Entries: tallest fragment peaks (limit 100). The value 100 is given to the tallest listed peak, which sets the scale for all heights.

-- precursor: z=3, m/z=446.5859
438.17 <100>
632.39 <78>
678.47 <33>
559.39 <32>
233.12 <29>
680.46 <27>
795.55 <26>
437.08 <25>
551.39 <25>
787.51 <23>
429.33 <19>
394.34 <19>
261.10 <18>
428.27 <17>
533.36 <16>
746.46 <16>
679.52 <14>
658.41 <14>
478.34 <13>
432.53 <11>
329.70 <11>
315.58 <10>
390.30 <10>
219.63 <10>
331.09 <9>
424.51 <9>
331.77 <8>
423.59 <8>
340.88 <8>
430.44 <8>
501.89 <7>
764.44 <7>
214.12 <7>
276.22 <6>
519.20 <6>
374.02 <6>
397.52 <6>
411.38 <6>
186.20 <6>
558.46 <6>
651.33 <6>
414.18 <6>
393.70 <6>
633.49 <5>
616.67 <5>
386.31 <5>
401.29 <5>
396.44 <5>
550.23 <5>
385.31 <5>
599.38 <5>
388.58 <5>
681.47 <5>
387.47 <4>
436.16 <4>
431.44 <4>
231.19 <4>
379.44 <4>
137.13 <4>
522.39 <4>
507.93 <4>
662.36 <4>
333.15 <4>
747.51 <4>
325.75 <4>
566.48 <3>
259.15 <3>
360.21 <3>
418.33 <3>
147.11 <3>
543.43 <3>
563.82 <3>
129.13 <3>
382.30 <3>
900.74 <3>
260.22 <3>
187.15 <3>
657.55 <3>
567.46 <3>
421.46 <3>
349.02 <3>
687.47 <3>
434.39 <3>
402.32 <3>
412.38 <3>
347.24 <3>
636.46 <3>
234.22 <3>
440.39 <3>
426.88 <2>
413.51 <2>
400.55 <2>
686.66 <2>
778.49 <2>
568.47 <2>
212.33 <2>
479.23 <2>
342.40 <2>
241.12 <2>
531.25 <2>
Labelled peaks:
y4	438.17
y4^2	219.63
y5 +L	551.39
y6 +E	680.46
y7^2 +V	390.30
b5	559.39
b6 +V	658.41
b6^2	329.70
b7 +E	787.51
y5-H2O	533.36
y6-H2O^2	331.77
b4-H2O or b7^2	394.34
y6 iso1	681.47
Top hit: K(+8)FGAFVELPEGK(+8)
Confidence: 99%
Mods: a heavy SILAC label on K1 and a heavy SILAC label on K12
Formula: C51[13C]12H96N10[15N]4O17
Mass error: -0.2 ppm
Share of listed intensity explained: 32%
Protein match: Polyribonucleotide nucleotidyltransferase (NWMN_0470, A0A0H3K746)
Location: 18-29
Precursor neutral mass: 1336.736 Da

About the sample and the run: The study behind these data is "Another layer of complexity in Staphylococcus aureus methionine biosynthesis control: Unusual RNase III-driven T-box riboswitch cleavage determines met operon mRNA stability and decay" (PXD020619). In terms of species, the sample is from Staphylococcus aureus subsp. aureus str. Newman. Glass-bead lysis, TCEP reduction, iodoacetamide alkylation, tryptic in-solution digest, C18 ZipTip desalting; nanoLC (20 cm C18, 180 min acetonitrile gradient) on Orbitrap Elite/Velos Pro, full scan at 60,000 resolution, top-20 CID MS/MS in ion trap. The sample was digested using trypsin. MS2 fragmentation method: CID. Low-resolution MS/MS; allow 0.5 m/z on fragment masses.